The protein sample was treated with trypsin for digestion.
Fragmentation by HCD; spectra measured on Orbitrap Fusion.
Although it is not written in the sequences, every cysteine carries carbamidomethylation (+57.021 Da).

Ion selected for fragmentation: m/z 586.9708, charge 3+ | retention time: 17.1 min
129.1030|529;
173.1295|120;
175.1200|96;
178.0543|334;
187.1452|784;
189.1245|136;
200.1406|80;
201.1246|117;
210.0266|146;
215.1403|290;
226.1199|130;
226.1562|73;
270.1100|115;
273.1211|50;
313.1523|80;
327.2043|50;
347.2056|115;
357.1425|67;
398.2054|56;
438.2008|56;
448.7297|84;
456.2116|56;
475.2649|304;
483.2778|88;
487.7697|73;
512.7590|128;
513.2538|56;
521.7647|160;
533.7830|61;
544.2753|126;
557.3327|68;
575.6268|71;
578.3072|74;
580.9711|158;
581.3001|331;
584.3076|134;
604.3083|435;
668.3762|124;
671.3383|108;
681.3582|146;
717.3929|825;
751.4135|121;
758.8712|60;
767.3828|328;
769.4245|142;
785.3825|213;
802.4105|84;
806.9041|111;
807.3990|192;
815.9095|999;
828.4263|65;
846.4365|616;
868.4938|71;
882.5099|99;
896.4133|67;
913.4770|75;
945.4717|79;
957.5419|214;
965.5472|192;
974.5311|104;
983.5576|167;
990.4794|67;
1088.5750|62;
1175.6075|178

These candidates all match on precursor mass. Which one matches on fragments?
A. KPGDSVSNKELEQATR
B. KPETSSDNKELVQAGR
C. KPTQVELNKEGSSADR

A = KPGDSVSNKELEQATR. Matched fragment ions of the b and y series: 21 for A, 4 for B and 5 for C.

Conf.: near certain, 99%
Peak labels: 175.1200 [y1], 347.2056 [y3], 475.2649 [y4], 604.3083 [y5], 717.3929 [y6], 846.4365 [y7], 974.5311 [y8], 487.7697 [y8++], 1088.5750 [y9], 1175.6075 [y10], 681.3582 [y12++], 767.3828 [y14++], 815.9095 [y15++], 544.2753 [y15+++], 226.1562 [b2], 398.2054 [b4], 584.3076 [b6], 671.3383 [b7], 785.3825 [b8], 913.4770 [b9], 521.7647 [b10++], 578.3072 [b11++], 828.4263 [y7-H2O], 758.8712 [y14-NH3++], 806.9041 [y15-H2O++], 807.3990 [y15-NH3++], 448.7297 [b9-NH3++], 512.7590 [b10-H2O++], 513.2538 [b10-NH3++], 580.9711 [parent-H2O+++], 581.3001 [parent-NH3+++], 270.1100 [int(PGD)], 357.1425 [int(PGDS)], 456.2116 [int(PGDSV)]